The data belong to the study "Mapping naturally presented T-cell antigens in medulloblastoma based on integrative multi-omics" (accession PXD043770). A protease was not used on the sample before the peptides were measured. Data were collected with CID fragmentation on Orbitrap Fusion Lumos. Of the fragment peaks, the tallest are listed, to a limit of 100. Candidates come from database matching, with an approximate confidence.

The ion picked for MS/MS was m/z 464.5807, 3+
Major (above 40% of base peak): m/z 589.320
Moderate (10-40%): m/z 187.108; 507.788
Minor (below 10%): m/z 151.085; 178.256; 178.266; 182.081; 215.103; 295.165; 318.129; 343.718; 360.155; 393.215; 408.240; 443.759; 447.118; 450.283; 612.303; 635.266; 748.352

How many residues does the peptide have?
The peptide is 11 residues long.

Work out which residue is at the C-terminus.
The residue is arginine (R).

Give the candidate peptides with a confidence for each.
DVYQAELRELR, probability 98%

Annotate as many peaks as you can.
- y5++, 343.718
- y6++, 408.240
- y7++, 443.759
- y8++, 507.788
- y9++, 589.320
- y9+++, 393.215
- b2, 215.103
- b3-H2O, 360.155
- a2, 187.108